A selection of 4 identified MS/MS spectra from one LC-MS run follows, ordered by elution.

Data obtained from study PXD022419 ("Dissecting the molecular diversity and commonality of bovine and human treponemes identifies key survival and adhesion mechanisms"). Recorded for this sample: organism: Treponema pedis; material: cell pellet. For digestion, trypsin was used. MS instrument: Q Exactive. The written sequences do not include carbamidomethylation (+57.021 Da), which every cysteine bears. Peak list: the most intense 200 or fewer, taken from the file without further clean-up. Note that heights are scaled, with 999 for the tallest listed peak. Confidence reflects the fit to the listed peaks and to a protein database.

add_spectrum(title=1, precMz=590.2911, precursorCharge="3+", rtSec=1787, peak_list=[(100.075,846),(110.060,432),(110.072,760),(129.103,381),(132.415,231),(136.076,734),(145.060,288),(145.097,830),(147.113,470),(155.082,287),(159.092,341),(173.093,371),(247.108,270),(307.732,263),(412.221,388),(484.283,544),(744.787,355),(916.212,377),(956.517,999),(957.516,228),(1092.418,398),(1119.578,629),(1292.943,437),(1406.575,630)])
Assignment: ATSGSVM(ox)YGSTNIHSLK, probable, 90%
Precursor neutral mass: 1767.851 Da
Assignments:
147.113: y1
484.283: y4
956.517: y9
1119.578: y10
173.093: b2
129.103: y1-H2O
155.082: b2-H2O
145.097: a2
145.060: int(SG)
110.072: imm. H
136.076: imm. Y
957.516: y9+i

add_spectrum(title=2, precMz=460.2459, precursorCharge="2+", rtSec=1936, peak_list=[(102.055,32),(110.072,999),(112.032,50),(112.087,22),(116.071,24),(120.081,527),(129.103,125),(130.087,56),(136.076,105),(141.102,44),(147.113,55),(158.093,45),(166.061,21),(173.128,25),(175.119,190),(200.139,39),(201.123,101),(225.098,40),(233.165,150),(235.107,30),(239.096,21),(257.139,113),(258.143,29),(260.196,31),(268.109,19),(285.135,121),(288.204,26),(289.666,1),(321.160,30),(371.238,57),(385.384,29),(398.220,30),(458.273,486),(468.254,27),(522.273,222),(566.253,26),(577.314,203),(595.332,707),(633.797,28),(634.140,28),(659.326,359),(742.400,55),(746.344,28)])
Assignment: LFHSM(ox)LR, probable, 95%
Precursor neutral mass: 918.477 Da
Assignments:
175.119: y1
288.204: y2
522.273: y4
659.326: y5
398.220: b3
158.093: y1-NH3
458.273: y4-CH4SO
595.332: y5-CH4SO
321.160: y5-H2O²⁺
742.400: y6-CH4SO
233.165: a2
225.098: int(HS)
257.139: int(FH-CO)
285.135: int(FH)
110.072: imm. H
112.087: imm. R-NH3
120.081: imm. F
258.143: int(FH-CO)+i

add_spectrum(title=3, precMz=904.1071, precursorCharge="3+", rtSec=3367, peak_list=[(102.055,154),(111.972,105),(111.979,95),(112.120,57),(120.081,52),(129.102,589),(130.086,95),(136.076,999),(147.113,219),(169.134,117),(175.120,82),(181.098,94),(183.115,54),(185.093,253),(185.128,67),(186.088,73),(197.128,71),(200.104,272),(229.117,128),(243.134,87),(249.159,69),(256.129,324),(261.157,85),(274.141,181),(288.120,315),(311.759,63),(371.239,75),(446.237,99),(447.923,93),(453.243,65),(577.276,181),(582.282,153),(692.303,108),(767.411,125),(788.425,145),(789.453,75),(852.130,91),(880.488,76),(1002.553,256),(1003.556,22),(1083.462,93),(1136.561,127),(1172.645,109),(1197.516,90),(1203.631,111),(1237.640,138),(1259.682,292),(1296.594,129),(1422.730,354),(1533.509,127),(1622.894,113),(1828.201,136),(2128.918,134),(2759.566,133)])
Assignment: GKPVANAEIEVEYLNYDIDMNANK, probable, 90%
Precursor neutral mass: 2709.299 Da
Assignments:
147.113: y1
261.157: y2
446.237: y4
577.276: y5
692.303: y6
1197.516: y10
767.411: b8
880.488: b9
1237.640: b12
129.102: y1-H2O
130.086: y1-NH3
183.115: b4-NH3²⁺
453.243: int(PVANA)
102.055: imm. E
136.076: imm. Y

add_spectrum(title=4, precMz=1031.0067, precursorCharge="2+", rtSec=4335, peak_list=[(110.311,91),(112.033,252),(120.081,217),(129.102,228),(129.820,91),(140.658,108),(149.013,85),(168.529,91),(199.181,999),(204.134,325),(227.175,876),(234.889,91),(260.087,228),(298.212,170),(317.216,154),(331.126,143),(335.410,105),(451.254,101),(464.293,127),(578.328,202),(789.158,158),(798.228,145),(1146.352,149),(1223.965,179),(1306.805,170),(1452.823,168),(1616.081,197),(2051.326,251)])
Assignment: ILASGDMDAGIEFYNFLGK, probable, 90%
Precursor neutral mass: 2059.999 Da
Assignments:
204.134: y2
317.216: y3
578.328: y5
227.175: b2
298.212: b3
129.102: y1-H2O
199.181: a2
260.087: int(SGD)
331.126: int(ASGD)
120.081: imm. F